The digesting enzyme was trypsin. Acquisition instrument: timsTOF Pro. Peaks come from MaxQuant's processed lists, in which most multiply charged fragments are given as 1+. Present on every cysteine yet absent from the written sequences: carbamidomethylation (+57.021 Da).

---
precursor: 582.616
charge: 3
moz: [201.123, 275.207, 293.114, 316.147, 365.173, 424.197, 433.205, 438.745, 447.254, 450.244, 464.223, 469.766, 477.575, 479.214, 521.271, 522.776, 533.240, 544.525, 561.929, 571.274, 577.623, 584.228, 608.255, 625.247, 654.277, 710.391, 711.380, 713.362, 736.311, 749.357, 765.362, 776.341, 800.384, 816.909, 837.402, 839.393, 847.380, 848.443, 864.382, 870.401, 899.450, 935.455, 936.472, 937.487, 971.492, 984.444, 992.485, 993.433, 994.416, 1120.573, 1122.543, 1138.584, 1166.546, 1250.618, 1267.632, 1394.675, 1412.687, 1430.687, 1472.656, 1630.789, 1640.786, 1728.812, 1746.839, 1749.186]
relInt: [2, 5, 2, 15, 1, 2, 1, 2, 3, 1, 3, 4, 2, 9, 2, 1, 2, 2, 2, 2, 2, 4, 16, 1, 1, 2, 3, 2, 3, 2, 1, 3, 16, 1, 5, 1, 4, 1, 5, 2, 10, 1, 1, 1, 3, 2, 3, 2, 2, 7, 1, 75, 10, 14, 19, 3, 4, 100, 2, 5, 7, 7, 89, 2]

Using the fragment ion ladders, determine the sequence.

The precursor at m/z 582.616, charge 3+, has a neutral mass of 1744.826 Da.

y series, read from the C-terminus, beginning at water plus a proton (19.018):
y2 275.207: +256.189 = possibly K + K
y4 447.254: +172.047 = a gap, perhaps D + G
y6 713.362: +266.108 = a gap, perhaps E + H
y7 800.384: +87.022 = S
y8 899.450: +99.066 = V
y 1138.584: +239.134 = a gap, not read here
y 1267.632: +129.048 = E
y 1430.687: +163.055 = Y
y 1630.789: +200.102 = a gap, perhaps L/I + S, or T + V
What is left from the last y ion to MH+: 115.04 = D

b ions in order from the N-terminus, measured from a proton (1.007):
b2 316.147: +315.140 = a gap, perhaps E + W
b3 479.214: +163.067 = Y
b4 608.255: +129.041 = E
b6 776.341: +168.086 = a gap, perhaps A + P
b7 847.380: +71.039 = A

Result: D[gap 200.102]YE[gap 168.086]AVS[gap 266.108][gap 172.047][gap 256.189], incomplete where a mass is shown.

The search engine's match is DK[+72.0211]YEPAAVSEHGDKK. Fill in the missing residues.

200.102: K[+72.0211], 200.116 by calculation
168.086: PA, 168.090 by calculation
266.108: EH, 266.102 by calculation
172.047: GD, 172.048 by calculation
256.189: KK, 256.190 by calculation
Calculated mass 1744.827 Da; observed 1744.826 Da.

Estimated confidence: good
What each peak is: 275.207 y2, 447.254 y4, 713.362 y6, 800.384 y7, 899.450 y8, 521.271 y10++, 1138.584 y11, 1267.632 y12, 1430.687 y13, 1630.789 y14, 316.147 b2, 479.214 b3, 608.255 b4, 776.341 b6, 847.380 b7, 424.197 b7++, 736.311 b13++, 1120.573 y11-H2O, 1250.618 y12-NH3, 1412.687 y13-H2O, 293.114 internal YE